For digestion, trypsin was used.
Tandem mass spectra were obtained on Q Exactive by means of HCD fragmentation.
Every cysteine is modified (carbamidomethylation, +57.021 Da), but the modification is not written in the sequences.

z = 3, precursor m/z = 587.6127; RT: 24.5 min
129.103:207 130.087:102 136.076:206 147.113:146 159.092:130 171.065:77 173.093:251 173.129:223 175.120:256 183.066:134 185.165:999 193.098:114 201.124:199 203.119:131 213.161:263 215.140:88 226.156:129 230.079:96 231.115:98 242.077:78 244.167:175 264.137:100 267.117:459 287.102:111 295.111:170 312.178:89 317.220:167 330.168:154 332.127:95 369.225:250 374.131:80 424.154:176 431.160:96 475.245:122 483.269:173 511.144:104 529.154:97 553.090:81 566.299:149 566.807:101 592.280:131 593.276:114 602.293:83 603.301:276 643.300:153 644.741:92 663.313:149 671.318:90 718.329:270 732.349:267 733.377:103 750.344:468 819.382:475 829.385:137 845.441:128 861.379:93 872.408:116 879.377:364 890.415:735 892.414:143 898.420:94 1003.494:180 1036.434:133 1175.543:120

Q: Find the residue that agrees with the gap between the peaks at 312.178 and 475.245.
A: The separation is 163.067, consistent with tyrosine (Y) at residue mass 163.063.

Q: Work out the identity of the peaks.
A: 136.076 -> imm Y, 175.120 -> y1, 185.165 -> a2, 213.161 -> b2, 287.102 -> int. NGD, 312.178 -> y2, 374.131 -> int. DGSN, 475.245 -> y3, 603.301 -> y4, 643.300 -> b7, 718.329 -> y5, 819.382 -> y6, 872.408 -> y7-18, 890.415 -> y7, 1003.494 -> y8, 1175.543 -> y10

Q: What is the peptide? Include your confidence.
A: IVDGSNGDIATDQYHR, secure, 99%
Probable co-eluting peptide: M[Oxidation]FESACDGLK (2+), giving 147.113 -> y1, 295.111 -> b2, 317.220 -> y3, 424.154 -> b3, 592.280 -> y5, 663.313 -> y6, 750.344 -> y7